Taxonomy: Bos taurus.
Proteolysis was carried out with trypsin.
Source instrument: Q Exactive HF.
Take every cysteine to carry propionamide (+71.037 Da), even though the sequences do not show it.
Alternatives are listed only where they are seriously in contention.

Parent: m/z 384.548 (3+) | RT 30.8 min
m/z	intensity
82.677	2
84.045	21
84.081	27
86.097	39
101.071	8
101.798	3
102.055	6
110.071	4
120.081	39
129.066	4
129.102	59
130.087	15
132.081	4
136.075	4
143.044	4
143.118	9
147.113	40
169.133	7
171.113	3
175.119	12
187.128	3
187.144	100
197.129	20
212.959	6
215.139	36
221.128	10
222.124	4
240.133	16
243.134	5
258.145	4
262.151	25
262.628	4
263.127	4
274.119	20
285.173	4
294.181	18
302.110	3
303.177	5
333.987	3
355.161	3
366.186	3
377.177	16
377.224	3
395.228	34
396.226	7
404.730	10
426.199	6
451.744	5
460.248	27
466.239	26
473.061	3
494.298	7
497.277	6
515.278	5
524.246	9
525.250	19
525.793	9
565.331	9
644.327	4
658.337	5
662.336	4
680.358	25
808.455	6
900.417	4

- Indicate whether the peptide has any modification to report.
  None to report.

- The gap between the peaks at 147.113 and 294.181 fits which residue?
  The gap is 147.068, which matches phenylalanine (F), residue mass 147.068.

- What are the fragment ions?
  147.113 y1+ +K, 294.181 y2+ +F, 395.228 y3+ +T, 494.298 y4+ +V, 565.331 y5+ +A, 680.358 y6+ +D, 808.455 y7+ +K, 404.730 y7++, 525.793 y9++ +LE, 215.139 b2+ +TL, 658.337 b6+, 129.102 y1-H2O+, 130.087 y1-NH3+, 377.224 y3-H2O+, 460.248 y8-H2O++, 197.129 b2-H2O+, 187.144 a2+, 143.118 int AV-CO, 171.113 int AV, 240.133 int EK-H2O, 243.134 int LE, 258.145 int EK, 84.045 imm(E-H2O), 84.081 imm(K-NH3), 86.097 imm(L/I), 102.055 imm(E), 120.081 imm(F)

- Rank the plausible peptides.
  TLEKDAVTFK - 99%

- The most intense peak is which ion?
  The peak at m/z 187.144 is assigned to a2+, which represents the first 2 residues (TL), charge 1+, minus CO.

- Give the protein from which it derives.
  Peroxiredoxin-like 2A (PRXL2A, Q3ZBK2), residues 45 to 54.

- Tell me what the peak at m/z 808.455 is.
  The signal at m/z 808.455 corresponds to y7+, namely the last 7 residues (KDAVTFK), charge 1+.